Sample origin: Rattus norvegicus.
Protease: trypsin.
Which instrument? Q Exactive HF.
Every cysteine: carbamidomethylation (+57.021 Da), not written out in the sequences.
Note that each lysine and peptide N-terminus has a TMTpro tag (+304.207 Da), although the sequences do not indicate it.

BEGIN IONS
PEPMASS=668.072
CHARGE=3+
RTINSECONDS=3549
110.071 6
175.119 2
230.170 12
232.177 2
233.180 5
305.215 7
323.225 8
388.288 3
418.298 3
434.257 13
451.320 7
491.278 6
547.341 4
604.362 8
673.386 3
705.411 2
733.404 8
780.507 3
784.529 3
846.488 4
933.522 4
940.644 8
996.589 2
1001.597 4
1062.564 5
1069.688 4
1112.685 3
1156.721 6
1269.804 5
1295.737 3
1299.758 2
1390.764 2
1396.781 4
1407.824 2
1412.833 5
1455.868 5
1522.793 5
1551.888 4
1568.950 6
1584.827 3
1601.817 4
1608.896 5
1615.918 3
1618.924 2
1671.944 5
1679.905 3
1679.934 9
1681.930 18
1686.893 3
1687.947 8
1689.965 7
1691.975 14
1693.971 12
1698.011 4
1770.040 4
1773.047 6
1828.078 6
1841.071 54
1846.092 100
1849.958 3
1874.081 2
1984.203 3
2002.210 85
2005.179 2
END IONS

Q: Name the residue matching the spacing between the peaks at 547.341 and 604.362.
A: Gap of 57.021 observed, consistent with residue mass 57.021 for glycine (G).

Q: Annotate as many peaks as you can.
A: y1 451.320, y3 940.644, y4 1069.688, y5 1156.721, y6 1269.804, y8 1455.868, y9 1568.950, b1 434.257, b2 547.341, b3 604.362, b4 733.404, b5 846.488, b6 933.522, b7 1062.564, b9 1551.888, a4 705.411, precursor²⁺ 1001.597, precursor 2002.210, intact tag 305.215

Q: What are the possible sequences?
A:
* ELGELSEGKK - confident

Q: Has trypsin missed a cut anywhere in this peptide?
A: 1 altogether: after K9.

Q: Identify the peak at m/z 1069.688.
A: The annotation at m/z 1069.688 is y4, which stands for the last 4 residues (EGKK), charge 1+.

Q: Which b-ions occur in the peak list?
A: b1, b2, b3, b4, b5, b6, b7 and b9.